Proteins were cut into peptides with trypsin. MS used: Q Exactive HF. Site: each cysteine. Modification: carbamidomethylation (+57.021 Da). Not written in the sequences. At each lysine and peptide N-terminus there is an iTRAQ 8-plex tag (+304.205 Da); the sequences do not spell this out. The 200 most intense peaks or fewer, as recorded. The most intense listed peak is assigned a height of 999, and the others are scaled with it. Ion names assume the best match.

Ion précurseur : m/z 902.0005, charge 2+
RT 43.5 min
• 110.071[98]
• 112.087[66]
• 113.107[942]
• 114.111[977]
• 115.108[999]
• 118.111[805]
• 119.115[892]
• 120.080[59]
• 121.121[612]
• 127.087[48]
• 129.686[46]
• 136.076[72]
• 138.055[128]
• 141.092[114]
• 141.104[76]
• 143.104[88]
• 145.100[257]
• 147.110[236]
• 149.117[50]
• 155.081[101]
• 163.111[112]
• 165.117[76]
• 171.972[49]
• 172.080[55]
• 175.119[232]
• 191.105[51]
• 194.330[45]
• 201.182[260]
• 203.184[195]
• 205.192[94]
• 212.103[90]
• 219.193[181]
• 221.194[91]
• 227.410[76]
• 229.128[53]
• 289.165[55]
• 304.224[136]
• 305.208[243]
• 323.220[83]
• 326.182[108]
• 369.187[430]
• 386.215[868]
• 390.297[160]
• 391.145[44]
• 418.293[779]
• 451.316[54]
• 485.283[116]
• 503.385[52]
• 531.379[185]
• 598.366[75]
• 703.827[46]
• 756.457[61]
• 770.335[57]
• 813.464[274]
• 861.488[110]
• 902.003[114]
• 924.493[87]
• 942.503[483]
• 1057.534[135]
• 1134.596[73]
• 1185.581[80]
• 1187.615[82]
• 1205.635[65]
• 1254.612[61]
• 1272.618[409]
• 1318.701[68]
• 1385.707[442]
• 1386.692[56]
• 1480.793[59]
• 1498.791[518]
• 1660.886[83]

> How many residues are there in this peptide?
Residues: 15.

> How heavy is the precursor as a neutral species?
Using (m/z − 1.00728) × 2, the mass is 1801.986 Da.

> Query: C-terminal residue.
Arginine (R).

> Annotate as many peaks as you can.
y1 +R = 175.119; y3 +GG = 289.165; y4 +P = 386.215; y5 +V = 485.283; y6 +L = 598.366; y9 +GSA = 813.464; y10 +E = 942.503; y11 +D = 1057.534; y12 +Q = 1185.581; y13 +S = 1272.618; y14 +L = 1385.707; b1 +L = 418.293; b2 +L = 531.379; b5 +SQD = 861.488; b8 +EGS = 1134.596; b9 +A = 1205.635; b10 +L = 1318.701; y4-NH3 = 369.187; y10-H2O = 924.493; y13-H2O = 1254.612; b9-H2O = 1187.615; a1 = 390.297; a2 = 503.385; precursor^2 = 902.003; internal PG-CO = 127.087; internal PG = 155.081; internal PGG = 212.103; Imm-R-NH3 = 112.087; tag reporter = 113.107; tag reporter = 114.111; tag reporter = 115.108; tag reporter = 118.111; tag reporter = 119.115; tag reporter = 121.121

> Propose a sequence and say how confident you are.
{"LLSQDEGSALVPGGR": "99%"}

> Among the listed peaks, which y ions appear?
y1, y3, y4, y5, y6, y9, y10, y11, y12, y13 and y14.